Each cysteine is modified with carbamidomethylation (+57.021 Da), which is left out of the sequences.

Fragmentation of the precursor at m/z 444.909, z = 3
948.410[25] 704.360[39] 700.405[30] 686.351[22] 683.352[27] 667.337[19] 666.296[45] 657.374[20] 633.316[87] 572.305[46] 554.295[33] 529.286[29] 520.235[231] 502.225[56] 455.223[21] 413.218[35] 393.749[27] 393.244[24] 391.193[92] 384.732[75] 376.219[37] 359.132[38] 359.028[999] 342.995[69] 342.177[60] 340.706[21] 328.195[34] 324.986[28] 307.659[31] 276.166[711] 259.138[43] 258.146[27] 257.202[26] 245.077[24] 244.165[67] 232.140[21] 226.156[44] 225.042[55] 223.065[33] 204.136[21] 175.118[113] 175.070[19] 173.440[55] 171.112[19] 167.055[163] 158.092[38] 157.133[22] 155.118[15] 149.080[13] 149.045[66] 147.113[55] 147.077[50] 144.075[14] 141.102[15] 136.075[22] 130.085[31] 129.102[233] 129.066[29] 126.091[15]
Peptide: KKKEDALEDTR [high, 99%]
Chemical formula: C55H97N17O21
Share of listed intensity explained: 41%
Backbone bonds with an ion: 8 of 10
From protein: Clusterin (Clu, Q06890)
Protein's organism: Mus musculus
Observed mass: 1331.705 Da
Residues whose order the peaks leave open: E4-D5
Assigned peaks: b2++ = 129.102, y1-NH3+ = 158.092, y1+ = 175.118, int ED = 245.077, int KE = 258.146, y2-NH3+ = 259.138, y2+ = 276.166, y3+ = 391.193, y4-H2O+ = 502.225, y4+ = 520.235, b9++ = 529.286, y5+ = 633.316, y6-H2O+ = 686.351, b6+ = 700.405, y6+ = 704.360, y8+ = 948.410

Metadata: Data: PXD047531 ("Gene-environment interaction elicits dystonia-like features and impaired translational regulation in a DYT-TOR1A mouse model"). The sample was sourced from Mus musculus. The sample: material: cerebral cortex; treatment: naive (no nerve injury); fraction: 5. Proteins were digested with trypsin. Spectra from Orbitrap Fusion, fragmentation method HCD.